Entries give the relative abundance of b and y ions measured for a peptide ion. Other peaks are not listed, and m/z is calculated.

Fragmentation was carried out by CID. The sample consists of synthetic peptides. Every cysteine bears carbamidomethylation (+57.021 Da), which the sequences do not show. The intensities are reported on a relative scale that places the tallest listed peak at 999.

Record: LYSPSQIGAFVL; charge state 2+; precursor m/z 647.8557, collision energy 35
231.170 105 y2
277.155 58 b2
364.187 243 b3
378.239 160 y3
449.276 31 y4
461.239 19 b4
506.297 732 y5
548.271 229 b5
619.381 529 y6
676.330 479 b6
747.440 43 y7
789.414 999 b7
834.472 9 y8
846.436 81 b8
917.473 315 b9
931.525 335 y9
1018.557 25 y10
1064.541 291 b10
1163.609 183 b11

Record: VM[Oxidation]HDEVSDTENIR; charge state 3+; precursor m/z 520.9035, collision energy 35
175.119 84 y1
247.111 38 b2
250.102 14 b4++
266.148 14 y4++
288.203 120 y2
314.623 168 b5++
316.672 271 y5++
364.158 719 b6++
374.185 195 y6++
402.246 619 y3
407.674 368 b7++
417.701 494 y7++
465.187 999 b8++
467.235 219 y8++
499.197 135 b4
515.711 28 b9++
531.289 799 y4
580.232 344 b10++
589.270 21 y10++
628.240 727 b5
632.336 806 y5
637.254 203 b11++
657.800 33 y11++
693.796 163 b12++
727.308 940 b6
731.317 42 y12++
747.363 551 y6
814.340 303 b7
834.395 562 y7
929.367 163 b8
933.464 20 y8
1030.415 29 b9
1062.506 2 y9
1159.457 4 b10

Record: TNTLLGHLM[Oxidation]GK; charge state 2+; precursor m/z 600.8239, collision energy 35
204.134 49 y2
216.098 122 b2
301.160 18 y5++
317.146 140 b3
351.170 118 y3
369.201 9 b7++
386.213 47 y7++
430.230 119 b4
442.755 31 y8++
464.254 132 y4
493.279 343 y9++
499.260 13 b9++
543.314 124 b5
550.300 102 y10++
658.334 999 y6
737.394 86 b7
771.418 671 y7
850.478 127 b8
884.502 250 y8
985.550 206 y9
997.514 152 b9
1054.535 39 b10
1099.593 4 y10

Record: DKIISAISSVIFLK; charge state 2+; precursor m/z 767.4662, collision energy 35
244.129 93 b2
260.197 43 y2
357.213 271 b3
371.229 3 b7++
397.245 9 y7++
407.265 112 y3
458.261 3 b9++
470.297 329 b4
489.305 5 y9++
507.795 8 b10++
520.349 90 y4
557.329 101 b5
564.337 11 b11++
589.363 7 y11++
619.418 67 y5
628.366 197 b6
645.905 9 y12++
694.413 20 b13++
706.450 215 y6
709.953 208 y13++
741.451 277 b7
793.482 496 y7
828.483 114 b8
906.566 450 y8
915.515 27 b9
977.603 365 y9
1014.583 69 b10
1064.635 999 y10
1127.667 116 b11
1177.719 845 y11
1274.735 59 b12
1290.803 335 y12
1387.820 54 b13
1418.898 1 y13

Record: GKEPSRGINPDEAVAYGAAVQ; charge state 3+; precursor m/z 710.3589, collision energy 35
246.145 20 y2
250.129 1 b5++
315.166 2 b3
317.182 3 y3
328.180 1 b6++
388.219 2 y4
412.219 1 b4
413.233 1 b8++
445.241 5 y5
470.254 6 b9++
499.251 1 b5
576.294 6 b11++
608.304 12 y6
640.815 7 b12++
676.334 6 b13++
679.341 15 y7
725.868 22 b14++
761.386 24 b15++
778.409 4 y8
825.458 8 b8
842.918 46 b16++
849.446 3 y9
859.429 2 y17++
871.429 17 b17++
906.947 88 b18++
907.955 25 y18++
939.501 3 b9
942.466 450 b19++
972.477 1 y19++
978.489 12 y10
992.000 999 b20++
1093.516 1 y11
1151.580 1 b11
1190.569 2 y12
1280.623 1 b12
1304.612 1 y13
1450.729 1 b14
1741.850 1 b17

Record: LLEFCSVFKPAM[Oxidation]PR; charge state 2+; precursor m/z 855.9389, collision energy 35
272.172 46 y2
356.218 54 b3
419.207 72 y3
481.268 8 y8++
490.244 21 y4
503.286 49 b4
524.784 258 y9++
587.297 999 y5
611.320 15 b10++
646.839 211 b11++
663.317 54 b5
678.334 388 y11++
715.392 351 y6
720.357 19 b12++
742.855 165 y12++
750.349 36 b6
799.397 277 y13++
849.417 1 b7
862.460 285 y7
961.529 167 y8
996.486 107 b8
1048.561 286 y9
1124.581 80 b9
1208.591 161 y10
1221.634 13 b10
1292.671 40 b11
1355.660 63 y11
1439.706 33 b12
1484.703 33 y12
1536.759 5 b13
1597.786 1 y13

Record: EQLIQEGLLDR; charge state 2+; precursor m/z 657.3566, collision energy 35
258.108 65 b2
290.146 144 y2
351.693 1 y6++
371.193 71 b3
403.230 281 y3
415.722 10 y7++
472.264 20 y8++
484.277 57 b4
516.314 65 y4
528.806 67 y9++
573.336 400 y5
592.835 5 y10++
612.335 36 b5
702.378 422 y6
741.378 49 b6
798.399 12 b7
830.437 999 y7
911.483 43 b8
943.521 230 y8
1024.567 33 b9
1056.605 161 y9
1139.594 25 b10

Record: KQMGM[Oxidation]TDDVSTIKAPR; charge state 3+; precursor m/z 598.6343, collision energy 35
175.119 62 y1
223.115 21 b4++
236.156 26 y4++
257.161 48 b2
272.172 132 y2
292.698 48 y5++
343.209 361 y3
343.221 361 y6++
347.157 7 b6++
386.737 191 y7++
388.201 83 b3
404.670 32 b7++
436.272 610 y8++
445.223 55 b4
462.184 94 b8++
471.304 551 y4
493.785 273 y9++
511.718 90 b9++
551.299 226 y10++
584.388 520 y5
592.258 85 b5
601.822 54 y11++
605.758 27 b11++
662.300 53 b12++
675.340 110 y12++
685.436 250 y6
693.306 72 b6
703.851 173 y13++
726.347 52 b13++
769.371 780 y14++
772.468 268 y7
808.333 107 b7
810.392 201 b15++
833.400 999 y15++
871.536 72 y8
923.360 246 b8
986.563 55 y9
1022.428 81 b9
1101.590 17 y10
1109.460 20 b10
1202.638 18 y11
1210.508 14 b11
1323.592 25 b12
1406.694 3 y13
1451.687 1 b13

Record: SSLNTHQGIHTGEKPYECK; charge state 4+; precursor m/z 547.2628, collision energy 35
175.071 119 b2
288.155 36 b3
300.128 14 y4++
307.143 294 y2
318.485 8 y7+++
337.492 13 y8+++
348.655 369 y5++
359.181 14 b10+++
371.174 10 y9+++
402.198 77 b4
412.702 42 y6++
413.196 38 b8++
416.861 336 y10+++
436.186 49 y3
454.555 20 y11+++
454.885 20 b13+++
469.738 47 b9++
473.563 160 y12+++
477.223 37 y7++
497.583 33 b14+++
503.246 78 b5
505.734 153 y8++
516.249 167 y13+++
529.934 263 b15+++
556.258 395 y9++
561.935 747 y14+++
588.791 41 b11++
595.618 999 y15+++
599.249 93 y4
617.302 31 b12++
624.788 322 y10++
627.303 357 b17+++
633.632 909 y16+++
640.305 52 b6
680.646 100 b18+++
681.330 217 y11++
696.302 248 y5
700.337 512 y18+++
709.840 222 y12++
745.871 134 b14++
768.363 47 b7
773.870 151 y13++
794.397 12 b15++
824.397 29 y6
825.385 42 b8
842.399 131 y14++
892.923 87 y15++
938.469 62 b9
940.450 18 b17++
949.944 28 y16++
953.440 12 y7
1006.486 3 y17++
1010.461 32 y8
1050.002 1 y18++
1075.528 7 b10
1111.509 12 y9
1176.576 1 b11
1248.568 2 y10
1362.640 1 b13

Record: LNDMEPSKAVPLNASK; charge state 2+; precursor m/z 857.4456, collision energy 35
305.182 28 y3
343.161 86 b3
400.237 2 y8++
419.225 47 y4
458.216 4 b8++
464.285 7 y9++
474.202 22 b4
507.801 8 y10++
532.309 19 y5
543.268 8 b10++
556.327 120 y11++
591.795 5 b11++
603.244 100 b5
620.848 31 y12++
629.362 969 y6
648.337 5 b12++
686.369 292 y13++
700.297 12 b6
705.358 2 b13++
728.430 139 y7
740.877 46 b14++
743.882 225 y14++
784.393 29 b15++
787.329 15 b7
799.467 199 y8
800.904 125 y15++
915.424 32 b8
927.562 35 y9
986.461 106 b9
1014.594 36 y10
1085.530 711 b10
1111.647 999 y11
1182.582 12 b11
1240.690 82 y12
1295.666 46 b12
1371.730 16 y13
1409.709 48 b13
1480.746 47 b14
1486.757 16 y14
1567.778 26 b15

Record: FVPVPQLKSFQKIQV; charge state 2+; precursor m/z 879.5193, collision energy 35
246.145 1 y2
247.144 5 b2
344.197 27 b3
359.229 8 y3
425.245 6 y7++
443.265 26 b4
455.281 2 b8++
487.324 24 y4
489.293 3 y8++
540.318 7 b5
572.332 19 b10++
609.864 2 y10++
615.382 17 y5
636.361 5 b11++
658.390 442 y11++
668.377 6 b6
700.408 14 b12++
756.451 999 y13++
756.951 999 b13++
762.451 185 y6
781.461 14 b7
820.980 204 b14++
849.483 51 y7
909.556 5 b8
977.578 35 y8
996.588 4 b9
1090.662 21 y9
1143.656 9 b10
1218.720 7 y10
1271.715 20 b11
1315.773 230 y11
1399.810 38 b12
1414.842 2 y12
1511.894 46 y13
1512.894 58 b13

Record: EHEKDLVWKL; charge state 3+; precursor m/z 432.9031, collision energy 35
132.102 94 y1
223.642 22 y3++
260.197 98 y2
262.627 17 b4++
267.109 66 b2
273.176 198 y4++
320.140 44 b5++
329.718 77 y5++
376.682 106 b6++
387.231 103 y6++
396.151 53 b3
426.217 105 b7++
446.276 999 y3
451.279 245 y7++
515.800 502 y8++
519.256 33 b8++
524.246 48 b4
545.345 668 y4
583.304 607 b9++
584.330 462 y9++
639.273 22 b5
658.429 137 y5
752.357 28 b6
773.456 22 y6
851.426 11 b7
901.551 3 y7
1037.505 9 b8

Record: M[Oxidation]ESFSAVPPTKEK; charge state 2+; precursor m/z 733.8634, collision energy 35
276.155 17 y2
277.085 68 b2
350.205 7 y6++
364.117 25 b3
404.250 22 y3
435.258 13 y8++
505.298 23 y4
511.186 21 b4
552.308 15 y10++
595.824 31 y11++
598.218 20 b5
602.351 58 y5
660.346 29 y12++
669.255 123 b6
699.404 999 y6
768.323 115 b7
798.472 111 y7
865.376 4 b8
869.509 51 y8
956.541 99 y9
962.429 6 b9
1063.476 6 b10
1103.609 55 y10
1190.642 48 y11
1191.571 16 b11
1319.684 10 y12
1320.614 27 b12

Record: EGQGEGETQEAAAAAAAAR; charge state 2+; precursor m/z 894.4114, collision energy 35
315.130 36 b3
317.193 277 y3
372.151 33 b4
372.212 33 y9++
388.230 480 y4
459.267 720 y5
501.194 92 b5
530.305 798 y6
551.286 10 y12++
558.215 30 b6
601.342 976 y7
644.318 25 y14++
672.379 761 y8
687.258 108 b7
708.839 23 y15++
737.350 322 y16++
743.416 779 y9
788.306 136 b8
801.379 314 y17++
829.890 64 y18++
872.458 676 y10
916.364 84 b9
1000.517 543 y11
1045.407 129 b10
1101.565 999 y12
1116.444 155 b11
1187.481 226 b12
1230.607 174 y13
1258.518 216 b13
1287.629 808 y14
1329.555 223 b14
1400.592 197 b15
1416.671 73 y15
1471.630 136 b16
1473.693 179 y16
1542.667 81 b17
1601.751 1 y17
1613.704 48 b18